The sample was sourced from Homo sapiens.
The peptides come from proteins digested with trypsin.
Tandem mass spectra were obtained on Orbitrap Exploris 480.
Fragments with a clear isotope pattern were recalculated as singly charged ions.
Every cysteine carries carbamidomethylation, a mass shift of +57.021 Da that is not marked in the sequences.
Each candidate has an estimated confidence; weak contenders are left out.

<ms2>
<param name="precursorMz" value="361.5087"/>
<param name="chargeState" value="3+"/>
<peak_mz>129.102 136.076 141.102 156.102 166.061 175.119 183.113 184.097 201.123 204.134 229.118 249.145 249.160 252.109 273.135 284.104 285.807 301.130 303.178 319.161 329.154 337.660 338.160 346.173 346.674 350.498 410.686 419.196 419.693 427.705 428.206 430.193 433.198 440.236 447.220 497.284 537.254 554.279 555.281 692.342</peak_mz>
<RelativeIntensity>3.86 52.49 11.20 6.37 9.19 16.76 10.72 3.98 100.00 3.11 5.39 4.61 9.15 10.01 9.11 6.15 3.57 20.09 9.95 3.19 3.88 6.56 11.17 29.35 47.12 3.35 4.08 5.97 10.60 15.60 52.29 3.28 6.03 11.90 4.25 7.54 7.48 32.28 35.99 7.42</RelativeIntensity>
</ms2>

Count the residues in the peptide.
Length: 8 residues.

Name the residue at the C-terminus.
Arginine, R.

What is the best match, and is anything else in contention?
DLYHNHQR
Conf.: 99%
Other candidates: none found

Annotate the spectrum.
imm(Y) = 136.076 | y(1) = 175.119 | a(2) = 201.123 | b(2) = 229.118 | internal HN = 252.109 | internal YH-28 = 273.135 | internal YH = 301.130 | y(2) = 303.178 | y(5)-17^2+ = 337.660 | y(5)^2+ = 346.173 | y(6)-17^2+ = 419.196 | y(6)^2+ = 427.705 | y(3) = 440.236 | y(4)-17 = 537.254 | y(4) = 554.279

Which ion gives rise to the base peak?
mz=201.123; ion=a(2); description=the first 2 residues (DL), charge 1+, minus CO

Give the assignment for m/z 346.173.
m/z 346.173 is identified as y(5)^2+, representing the last 5 residues (HNHQR), charge 2+.